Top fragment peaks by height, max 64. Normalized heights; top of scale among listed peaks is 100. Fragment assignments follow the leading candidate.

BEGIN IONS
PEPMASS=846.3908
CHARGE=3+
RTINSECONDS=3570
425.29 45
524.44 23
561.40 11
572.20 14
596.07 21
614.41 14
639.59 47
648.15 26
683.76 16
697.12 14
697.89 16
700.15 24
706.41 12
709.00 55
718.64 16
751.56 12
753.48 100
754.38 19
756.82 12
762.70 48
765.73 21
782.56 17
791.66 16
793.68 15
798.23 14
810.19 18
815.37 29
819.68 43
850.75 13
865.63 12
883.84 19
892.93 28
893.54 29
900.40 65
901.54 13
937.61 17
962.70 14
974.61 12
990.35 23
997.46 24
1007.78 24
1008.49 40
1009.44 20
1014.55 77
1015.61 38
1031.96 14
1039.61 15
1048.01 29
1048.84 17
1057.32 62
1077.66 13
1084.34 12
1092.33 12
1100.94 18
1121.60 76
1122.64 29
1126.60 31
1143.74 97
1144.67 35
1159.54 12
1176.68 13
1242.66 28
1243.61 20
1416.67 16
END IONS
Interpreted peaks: 425.29 = y3 +SYR, 524.44 = y4 +V, 753.48 = y6 +ND, 900.40 = y7 +F, 1014.55 = y8 +N, 1143.74 = y9 +E, 1242.66 = y10 +V, 1416.67 = y11 +C[Propionamide], 709.00 = y11^2, 765.73 = y12^2 +I, 962.70 = y16^2, 1084.34 = y18^2 +GW, 614.41 = b6, 751.56 = b7 +H, 937.61 = b9 +VS, 1008.49 = b10 +A, 1121.60 = b11 +I, 561.40 = b11^2, 697.89 = b13^2 +C[Propionamide]V, 762.70 = b14^2 +E, 819.68 = b15^2 +N, 892.93 = b16^2 +F, 1007.78 = b18^2 +ND, 1057.32 = b19^2 +V, 1100.94 = b20^2 +S, 997.46 = y8-NH3, 639.59 = y5 or b12-H2O^2, 754.38 = y6 13C, 901.54 = y7 13C, 1009.44 = b10 13C, 1015.61 = y8 13C, 1122.64 = b11 13C, 1144.67 = y9 13C, 1243.61 = y10 13C
Sequence: AGQNGWHVSAIC[Propionamide]VENFNDVSYR
Conf.: probable
Other candidates: none found
PTMs: propionamide on C12; Chemical formula: C110H161N33O35S; Theoretical neutral mass: 2536.1554 Da; Bonds covered: 14 of 21; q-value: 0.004; Precursor neutral mass: 2536.151 Da

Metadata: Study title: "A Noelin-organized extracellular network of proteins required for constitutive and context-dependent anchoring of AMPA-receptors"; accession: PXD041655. The study covers Mus musculus and Rattus norvegicus. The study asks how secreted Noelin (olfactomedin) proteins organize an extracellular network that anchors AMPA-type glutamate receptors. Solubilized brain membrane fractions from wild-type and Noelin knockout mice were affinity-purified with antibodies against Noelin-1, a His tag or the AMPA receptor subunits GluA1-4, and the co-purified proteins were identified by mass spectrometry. The sample: method: Orbitrap Elite, nanoLC-MS/MS, CID top-10, positive; genotype: wild type; treatment: affinity purification with anti-GluA1-4 antibody mix. The proteins were cleaved with trypsin. Precursors were fragmented using CID. MS2 resolution: low (0.5 m/z tolerance).